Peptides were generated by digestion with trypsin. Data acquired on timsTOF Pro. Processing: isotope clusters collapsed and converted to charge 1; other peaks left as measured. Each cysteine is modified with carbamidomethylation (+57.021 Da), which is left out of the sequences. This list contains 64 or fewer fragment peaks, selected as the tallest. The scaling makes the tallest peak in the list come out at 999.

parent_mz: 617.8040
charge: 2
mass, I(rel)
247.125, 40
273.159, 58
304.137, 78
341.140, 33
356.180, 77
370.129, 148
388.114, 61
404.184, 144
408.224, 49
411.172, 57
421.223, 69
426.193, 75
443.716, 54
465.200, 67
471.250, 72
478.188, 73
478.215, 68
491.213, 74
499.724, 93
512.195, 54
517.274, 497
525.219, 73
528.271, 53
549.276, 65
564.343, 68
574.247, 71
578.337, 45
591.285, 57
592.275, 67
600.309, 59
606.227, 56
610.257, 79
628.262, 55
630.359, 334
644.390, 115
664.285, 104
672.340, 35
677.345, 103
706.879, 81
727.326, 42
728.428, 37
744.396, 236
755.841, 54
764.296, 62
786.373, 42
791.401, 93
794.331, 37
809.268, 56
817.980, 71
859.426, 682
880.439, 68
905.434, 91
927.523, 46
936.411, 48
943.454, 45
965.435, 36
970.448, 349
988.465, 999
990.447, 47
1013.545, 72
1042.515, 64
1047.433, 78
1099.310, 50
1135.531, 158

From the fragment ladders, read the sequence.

Charge 2+ and m/z 617.8040 put the neutral mass of the precursor at 1233.593 Da.

From the C-terminus, the y series, with water plus one proton (19.018) as its origin:
y ion 404.184: +385.166 = an unresolved gap
y ion 517.274: +113.090 = L/I
y ion 630.359: +113.085 = L/I
y ion 744.396: +114.037 = N
y ion 859.426: +115.030 = D
y ion 988.465: +129.039 = E
y ion 1135.531: +147.066 = F
Beyond the last y ion, up to the whole peptide (MH+): 99.07 = V

The steps fix VFEDNLL[385.166 Da], where a mass stands for residues that they leave open. Any L could be I.

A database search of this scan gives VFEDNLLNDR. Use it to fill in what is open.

385.166 = NDR (calculated 385.171)
Peptide mass: 1233.599 Da (calculated).

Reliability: 99%
Identified fragments:
ion	m/z
y3	404.184
b4	491.213
y4	517.274
y5	630.359
y6	744.396
y7	859.426
y8-18	970.448
y8	988.465
y9	1135.531